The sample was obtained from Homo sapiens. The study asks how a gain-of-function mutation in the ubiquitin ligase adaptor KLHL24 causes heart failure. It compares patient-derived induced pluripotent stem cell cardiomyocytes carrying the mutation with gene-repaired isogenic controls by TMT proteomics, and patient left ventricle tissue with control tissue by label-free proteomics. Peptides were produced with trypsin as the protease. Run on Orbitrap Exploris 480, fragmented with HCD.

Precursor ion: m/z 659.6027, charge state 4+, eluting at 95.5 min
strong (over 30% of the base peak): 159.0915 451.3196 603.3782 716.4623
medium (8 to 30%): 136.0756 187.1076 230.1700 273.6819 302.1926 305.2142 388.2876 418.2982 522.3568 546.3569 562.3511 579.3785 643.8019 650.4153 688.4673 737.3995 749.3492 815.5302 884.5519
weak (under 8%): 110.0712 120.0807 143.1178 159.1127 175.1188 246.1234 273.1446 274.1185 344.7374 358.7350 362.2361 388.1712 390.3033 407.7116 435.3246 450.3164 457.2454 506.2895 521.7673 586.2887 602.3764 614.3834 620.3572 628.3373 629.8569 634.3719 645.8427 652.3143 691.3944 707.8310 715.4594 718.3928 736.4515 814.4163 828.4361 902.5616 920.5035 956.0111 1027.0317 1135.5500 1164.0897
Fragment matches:
* 451.3196 = y1 +K(+304.21)
* 522.3568 = y2 +A
* 736.4515 = y4 +DV
* 628.3373 = b3 +(+304.21)-AHD
* 814.4163 = b4 +W
* 407.7116 = b4^2+
* 457.2454 = b5^2+ +V
* 521.7673 = b6^2+ +E
* 586.2887 = b7^2+ +E
* 643.8019 = b8^2+ +D
* 707.8310 = b9^2+ +Q
* 749.3492 = b10-H2O^2+
* 110.0712 = imm. H
* 159.0915 = imm. W
* 305.2142 = whole tag
Putative peptide: (+304.21)-AHDWVEEDQTVVSVDVAK(+304.21)
Reliability: 99%
Modifications: a TMTpro tag on the N-terminus and a TMTpro tag on K18 | Chemical formula: C104[13C]14H185N25[15N]4O38 | Intensity explained: 27% | Backbone bonds with an ion: 10 of 17 | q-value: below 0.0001 | Source protein: Protein NOXP20 (FAM114A1, Q8IWE2) | Species: Homo sapiens | Precursor neutral mass: 2634.382 Da | Order not fixed by the main ion series: A1-D3, T10-V14, D15-V16